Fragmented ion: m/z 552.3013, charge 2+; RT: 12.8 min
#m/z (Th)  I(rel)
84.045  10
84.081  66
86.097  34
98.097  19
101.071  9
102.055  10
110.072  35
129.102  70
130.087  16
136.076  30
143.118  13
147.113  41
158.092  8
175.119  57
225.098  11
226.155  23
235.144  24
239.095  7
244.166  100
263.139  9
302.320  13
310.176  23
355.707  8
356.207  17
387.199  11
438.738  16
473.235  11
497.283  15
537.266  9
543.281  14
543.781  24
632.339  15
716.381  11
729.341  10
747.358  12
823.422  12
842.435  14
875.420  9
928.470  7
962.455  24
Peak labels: 147.113 -> y1 | 244.166 -> y2 | 438.738 -> y8++ | 747.358 -> b7 | 129.102 -> y1-H2O | 130.087 -> y1-NH3 | 226.155 -> y2-H2O | 729.341 -> b7-H2O | 842.435 -> b8-H2O | 543.781 -> precursor-NH3++ | 84.081 -> K-NH3 immonium | 86.097 -> L/I immonium | 110.072 -> H immonium
Suggested sequence: LNHASHSIPK - very likely
Mods: none
Formula: C48H78N16O14
Calculated mass: 1102.5883 Da
Intensity explained: 53%
Bonds covered: 4 of 9
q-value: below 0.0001
Source protein: Protein Translation Elongation Factor 1B subunitbeta (EF-1Bb)/1-gamma (QR46_0983, A0A132NY55)
Location: 191-200
Taxon: Giardia duodenalis
Order not fixed by the main ion series: L1-N2, H3-S7

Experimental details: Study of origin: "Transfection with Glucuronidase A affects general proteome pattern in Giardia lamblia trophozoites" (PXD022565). Material from Giardia duodenalis assemblage B was analysed. Experimental condition: strain: WBC6; material: trophozoites; genotype: wild type (untransfected); medium: modified TYI-S-33. The digestion used trypsin. Instrument = Q Exactive HF; fragmentation = HCD.